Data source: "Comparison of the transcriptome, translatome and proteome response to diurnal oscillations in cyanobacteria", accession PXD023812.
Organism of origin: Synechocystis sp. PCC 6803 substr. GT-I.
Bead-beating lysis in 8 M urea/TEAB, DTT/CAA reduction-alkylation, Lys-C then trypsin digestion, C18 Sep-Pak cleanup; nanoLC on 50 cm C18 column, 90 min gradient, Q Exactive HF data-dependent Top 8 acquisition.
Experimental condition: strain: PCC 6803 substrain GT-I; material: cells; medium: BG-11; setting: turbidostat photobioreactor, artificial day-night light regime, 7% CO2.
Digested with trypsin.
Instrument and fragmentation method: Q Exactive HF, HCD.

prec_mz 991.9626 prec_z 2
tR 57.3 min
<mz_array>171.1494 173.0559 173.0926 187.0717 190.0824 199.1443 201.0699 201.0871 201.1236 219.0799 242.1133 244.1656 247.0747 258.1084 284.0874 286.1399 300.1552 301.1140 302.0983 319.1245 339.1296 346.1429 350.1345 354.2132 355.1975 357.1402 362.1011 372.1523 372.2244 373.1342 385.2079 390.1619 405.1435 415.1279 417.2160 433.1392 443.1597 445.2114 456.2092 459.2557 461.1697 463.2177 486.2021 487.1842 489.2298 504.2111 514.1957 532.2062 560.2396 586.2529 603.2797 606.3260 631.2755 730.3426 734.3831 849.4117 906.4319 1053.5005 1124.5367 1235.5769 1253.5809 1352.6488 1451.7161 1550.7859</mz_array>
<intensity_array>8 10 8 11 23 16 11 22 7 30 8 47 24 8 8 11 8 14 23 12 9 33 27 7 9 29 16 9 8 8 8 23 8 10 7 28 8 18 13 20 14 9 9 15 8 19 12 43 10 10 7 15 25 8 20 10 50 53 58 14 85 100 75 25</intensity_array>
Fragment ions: 1352.6488: y12, 1253.5809: y11, 1451.7161: y13, 1124.5367: y10, 1053.5005: y9, 906.4319: y8, 244.1656: y2, 532.2062: b5, 346.1429: internal N(+0.98)MV, 219.0799: internal N(+0.98)M-CO, 433.1392: b4, 1550.7859: y14, 631.2755: b6, 247.0747: internal N(+0.98)M, 302.0983: b3, 201.0871: internal EA, 734.3831: y6, 459.2557: y4, 504.2111: a5, 445.2114: internal N(+0.98)MVV, 362.1011: internal DN(+0.98)M, 199.1443: internal VV, 606.3260: y5, 1235.5769: y11-H2O, 301.1140: internal GDQ, 461.1697: internal DN(+0.98)MV, 514.1957: b5-H2O, 187.0717: b2, 173.0559: internal GD, 849.4117: y7, 415.1279: b4-H2O, 355.1975: y3-NH3, 730.3426: b7, 405.1435: a4, 300.1552: internal VEA, 171.1494: internal VV-CO, 173.0926: internal EA-CO, 284.0874: b3-H2O, 372.2244: y3, 603.2797: a6, 354.2132: y3-H2O
Suggested sequence: ADN(+0.98)MVVVEAFGDQFSQPK (prob. 95%)
Error: +0.8 ppm
Share of listed intensity explained: 78%
Bond coverage: 15 of 17
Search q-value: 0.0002
Protein match: Large ribosomal subunit protein uL4 (rplD, P73319)
Residues: 118-135
Neutral mass: 1981.911 Da